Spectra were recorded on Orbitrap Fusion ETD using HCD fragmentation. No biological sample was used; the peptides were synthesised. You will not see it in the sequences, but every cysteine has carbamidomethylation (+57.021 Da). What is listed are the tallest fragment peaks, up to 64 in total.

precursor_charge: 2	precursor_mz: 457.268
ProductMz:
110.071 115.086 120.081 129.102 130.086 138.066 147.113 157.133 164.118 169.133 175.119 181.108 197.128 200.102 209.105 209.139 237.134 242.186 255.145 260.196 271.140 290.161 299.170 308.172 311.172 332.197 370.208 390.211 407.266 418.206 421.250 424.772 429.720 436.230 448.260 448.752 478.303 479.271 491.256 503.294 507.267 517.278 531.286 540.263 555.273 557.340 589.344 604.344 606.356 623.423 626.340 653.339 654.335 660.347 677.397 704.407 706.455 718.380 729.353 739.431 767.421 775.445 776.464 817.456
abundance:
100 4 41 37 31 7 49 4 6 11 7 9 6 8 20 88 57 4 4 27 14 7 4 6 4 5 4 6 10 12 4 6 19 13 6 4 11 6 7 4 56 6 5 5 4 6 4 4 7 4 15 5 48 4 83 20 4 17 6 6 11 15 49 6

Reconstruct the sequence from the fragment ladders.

The 2+ precursor ion, m/z 457.268, has neutral mass 912.521 Da.

y series | from C-terminus | start H2O + H+ (19.018):
y1 147.113: +128.095 = K
y2 260.196: +113.083 = L/I
y3 407.266: +147.070 = F
y4 478.303: +71.037 = A
y5 606.356: +128.053 = Q
y6 677.397: +71.041 = A
y7 776.464: +99.067 = V
Intact peptide (MH+) less the final y ion: 137.06 = H

Reading from the N-terminal end, the b series starts at a proton (1.007):
b2 237.134: +236.127 = tentatively H + V, order unknown
b3 308.172: +71.038 = A
b4 436.230: +128.058 = Q
b5 507.267: +71.037 = A
b6 654.335: +147.068 = F
b7 767.421: +113.086 = L/I
The gap from the last b ion to the whole peptide (MH+, less water) is 128.10, which corresponds to K

Spectrum assigned to HVAQAFLK (calc. 912.518 Da). The steps do not tell L from I, so the letters chosen there are not shown by the ladders.

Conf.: 99%
Peaks accounted for: 110.071 -> imm H | 120.081 -> imm F | 129.102 -> y1-18 | 130.086 -> y1-17 | 147.113 -> y1 | 200.102 -> int(AQ) | 209.139 -> a2 | 237.134 -> b2 | 242.186 -> y2-18 | 260.196 -> y2 | 271.140 -> int(AQA) | 290.161 -> b3-18 | 299.170 -> int(VAQ) | 308.172 -> b3 | 332.197 -> int(AFL) | 370.208 -> int(VAQA) | 407.266 -> y3 | 418.206 -> int(AQAF) | 436.230 -> b4 | 448.260 -> precursor-18^2 | 448.752 -> precursor-17^2 | 478.303 -> y4 | 479.271 -> a5 | 507.267 -> b5 | 606.356 -> y5 | 626.340 -> a6 | 654.335 -> b6 | 677.397 -> y6 | 739.431 -> a7 | 767.421 -> b7 | 776.464 -> y7